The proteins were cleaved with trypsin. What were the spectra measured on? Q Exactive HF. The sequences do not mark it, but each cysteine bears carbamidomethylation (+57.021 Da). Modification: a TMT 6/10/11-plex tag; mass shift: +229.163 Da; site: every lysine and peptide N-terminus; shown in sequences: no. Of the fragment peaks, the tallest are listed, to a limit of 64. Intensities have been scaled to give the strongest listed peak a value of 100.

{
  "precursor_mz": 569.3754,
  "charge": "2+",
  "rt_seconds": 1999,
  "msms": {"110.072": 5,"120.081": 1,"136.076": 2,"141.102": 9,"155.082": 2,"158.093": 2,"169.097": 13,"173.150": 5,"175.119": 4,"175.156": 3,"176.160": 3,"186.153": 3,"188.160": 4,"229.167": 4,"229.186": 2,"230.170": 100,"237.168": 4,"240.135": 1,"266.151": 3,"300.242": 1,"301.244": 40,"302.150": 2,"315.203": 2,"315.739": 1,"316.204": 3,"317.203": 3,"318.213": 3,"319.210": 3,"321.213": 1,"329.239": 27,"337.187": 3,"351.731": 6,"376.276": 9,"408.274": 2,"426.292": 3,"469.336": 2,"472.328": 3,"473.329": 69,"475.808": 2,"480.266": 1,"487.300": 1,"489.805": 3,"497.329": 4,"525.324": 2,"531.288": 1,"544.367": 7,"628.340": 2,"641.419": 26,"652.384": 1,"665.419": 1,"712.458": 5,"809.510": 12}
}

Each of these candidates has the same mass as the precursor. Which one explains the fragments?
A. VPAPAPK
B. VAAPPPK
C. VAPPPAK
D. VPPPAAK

Candidate A: VPAPAPK.

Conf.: very high
Peaks accounted for:
376.28  y1
473.33  y2
544.37  y3
641.42  y4
321.21  y4 2+
712.46  y5
809.51  y6
329.24  b1
426.29  b2
497.33  b3
665.42  b5
301.24  a1
469.34  a3
141.10  int. PA-CO
169.10  int. PA
240.14  int. APA
266.15  int. PAP
337.19  int. PAPA
230.17  tag ion